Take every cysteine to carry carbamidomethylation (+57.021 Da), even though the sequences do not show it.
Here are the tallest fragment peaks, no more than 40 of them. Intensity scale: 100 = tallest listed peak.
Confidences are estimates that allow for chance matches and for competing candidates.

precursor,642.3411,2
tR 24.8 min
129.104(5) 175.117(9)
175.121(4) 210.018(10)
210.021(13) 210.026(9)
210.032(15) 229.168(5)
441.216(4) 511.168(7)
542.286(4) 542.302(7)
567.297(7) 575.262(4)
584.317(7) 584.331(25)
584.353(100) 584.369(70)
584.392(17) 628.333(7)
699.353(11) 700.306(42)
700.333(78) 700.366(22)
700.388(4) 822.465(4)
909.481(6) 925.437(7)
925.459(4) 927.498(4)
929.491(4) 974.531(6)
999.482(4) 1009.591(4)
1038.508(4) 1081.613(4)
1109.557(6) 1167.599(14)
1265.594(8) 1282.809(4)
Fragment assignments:
175.117: y_1
542.302: y_9^2+
567.297: b_5-H2O
584.353: y_5
700.333: b_6
909.481: y_8-H2O
925.437: b_8
927.498: y_8
1038.508: b_9
1109.557: b_10
First choice: AERDIDPQIAR, 0.99
Monoisotopic mass: 1282.6630 Da
Precursor error: +3.6 ppm
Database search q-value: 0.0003
Protein match: 5-methyltetrahydropteroyltriglutamate--homocysteine methyltransferase (metE, A0ABN8VG45)
Species: Streptomyces globisporus

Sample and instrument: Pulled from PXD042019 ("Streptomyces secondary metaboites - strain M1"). Biological source: Streptomyces globisporus. Sample details: strain: M1 (rhizosphere isolate); material: mycelium (intracellular proteins); time: 3 days; extract: tryptic/Lys-C peptides of TCA-precipitated protein. Proteolysis was carried out with trypsin. Mass spectrometer used: TripleTOF 5600.